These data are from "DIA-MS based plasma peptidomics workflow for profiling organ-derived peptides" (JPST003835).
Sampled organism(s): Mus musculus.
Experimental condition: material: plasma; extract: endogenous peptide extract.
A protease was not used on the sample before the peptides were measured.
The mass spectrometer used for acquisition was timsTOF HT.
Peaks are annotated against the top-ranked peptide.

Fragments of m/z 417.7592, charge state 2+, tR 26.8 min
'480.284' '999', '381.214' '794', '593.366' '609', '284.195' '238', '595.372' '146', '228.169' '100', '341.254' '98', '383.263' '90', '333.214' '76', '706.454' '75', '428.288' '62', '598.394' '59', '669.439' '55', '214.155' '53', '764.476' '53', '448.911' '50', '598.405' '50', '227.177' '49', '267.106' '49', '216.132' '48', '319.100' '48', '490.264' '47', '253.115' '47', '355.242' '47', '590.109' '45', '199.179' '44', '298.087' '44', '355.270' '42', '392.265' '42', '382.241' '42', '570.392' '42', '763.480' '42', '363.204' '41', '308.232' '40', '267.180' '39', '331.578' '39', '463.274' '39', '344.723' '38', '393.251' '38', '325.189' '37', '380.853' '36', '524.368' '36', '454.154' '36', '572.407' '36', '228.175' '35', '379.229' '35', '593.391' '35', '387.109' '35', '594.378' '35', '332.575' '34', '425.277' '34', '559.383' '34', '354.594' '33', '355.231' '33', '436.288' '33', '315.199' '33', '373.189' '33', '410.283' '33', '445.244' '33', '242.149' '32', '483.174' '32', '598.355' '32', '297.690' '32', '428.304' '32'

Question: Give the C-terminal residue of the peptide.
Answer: Phenylalanine [F].

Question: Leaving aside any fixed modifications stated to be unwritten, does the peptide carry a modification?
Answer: No reportable modification.

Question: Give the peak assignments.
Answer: y2 +SF = 253.115, y3 +K = 381.214, y4 +V = 480.284, y5 +I = 593.366, y6 +L = 706.454, y7 +G = 763.480, y7++ = 382.241, b3 +AGL = 242.149, b4 +I = 355.231, b7 +VKS = 669.439, y3-H2O = 363.204, y6-H2O++ = 344.723, b5-H2O = 436.288, a3 = 214.155, internal LI = 227.177, internal VK = 228.169, internal GLI = 284.195, internal IVK = 341.254, internal GLIV = 383.263, internal IVKS = 428.288

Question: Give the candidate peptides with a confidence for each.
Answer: AGLIVKSF
Confidence: secure

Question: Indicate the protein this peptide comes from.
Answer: Regulatory-associated protein of mTOR (Rptor, Q8K4Q0), residues 199 to 206.

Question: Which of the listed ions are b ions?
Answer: b3, b4 and b7.

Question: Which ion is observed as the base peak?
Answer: Peak at m/z 480.284, assigned y4: the last 4 residues (VKSF), charge 1+.

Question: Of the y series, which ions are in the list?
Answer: y2, y3, y4, y5, y6 and y7.